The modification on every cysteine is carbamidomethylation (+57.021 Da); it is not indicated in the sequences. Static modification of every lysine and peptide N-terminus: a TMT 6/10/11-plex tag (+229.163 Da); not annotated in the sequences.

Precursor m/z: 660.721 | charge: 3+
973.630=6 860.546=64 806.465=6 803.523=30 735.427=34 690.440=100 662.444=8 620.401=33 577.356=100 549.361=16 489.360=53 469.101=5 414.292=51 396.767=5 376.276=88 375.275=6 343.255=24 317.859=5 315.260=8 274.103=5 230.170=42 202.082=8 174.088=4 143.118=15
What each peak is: int NS-28 at 174.088; int NS at 202.082; cleaved tag at 230.170; int SAD at 274.103; a1 at 315.260; b1 at 343.255; y1 at 376.276; b2 at 414.292; y2 at 489.360; a3 at 549.361; b3 at 577.356; y3 at 620.401; a4 at 662.444; b4 at 690.440; y4 at 735.427; b5 at 803.523; y5 at 806.465; b6 at 860.546; b7 at 973.630
First choice: IAYLLGLNSADMLK
Reliability: very high
Elemental formula: C85[13C]8H156N18[15N]2O24S; Theoretical neutral mass: 1979.1531 Da; Explained intensity: 95%; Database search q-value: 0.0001; Order not fixed by the main ion series: N8-S9

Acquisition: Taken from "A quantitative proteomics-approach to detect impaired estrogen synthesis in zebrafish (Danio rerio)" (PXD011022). The sample was taken from Danio rerio. Experimental condition: material: liver; time: 21 days exposure. Proteolysis was carried out with trypsin. Measured on Q Exactive.